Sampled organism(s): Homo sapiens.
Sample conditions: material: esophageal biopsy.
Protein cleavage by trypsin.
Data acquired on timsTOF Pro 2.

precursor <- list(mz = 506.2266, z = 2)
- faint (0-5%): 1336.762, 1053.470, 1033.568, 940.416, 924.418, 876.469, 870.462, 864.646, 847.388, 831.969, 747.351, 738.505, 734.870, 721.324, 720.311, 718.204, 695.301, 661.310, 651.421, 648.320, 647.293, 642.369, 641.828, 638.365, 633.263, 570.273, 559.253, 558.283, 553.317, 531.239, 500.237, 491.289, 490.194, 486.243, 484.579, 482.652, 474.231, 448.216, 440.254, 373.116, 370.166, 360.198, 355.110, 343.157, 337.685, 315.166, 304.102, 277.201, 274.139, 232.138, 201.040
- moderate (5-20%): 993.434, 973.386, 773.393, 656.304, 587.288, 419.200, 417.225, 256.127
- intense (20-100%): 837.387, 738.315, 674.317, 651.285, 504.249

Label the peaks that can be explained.
232.138: y2 +GR; 360.198: y4 +GA; 417.225: y5 +G; 504.249: y6 +S; 651.285: y7 +M(+15.99); 738.315: y8 +S; 837.387: y9 +V; 419.200: y9^2+; 924.418: y10 +S; 274.139: b3 +SSV; 486.243: y6-H2O; 587.288: y7-CH4SO; 674.317: y8-CH4SO; 720.311: y8-H2O; 773.393: y9-CH4SO; 256.127: b3-H2O; 343.157: b4-H2O; 490.194: b5-H2O; 531.239: b6-CH4SO; 474.231: precursor-CH4SO^2+

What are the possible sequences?
* SSVSM(+15.99)SGGAGR (0.99)

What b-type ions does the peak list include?
b3.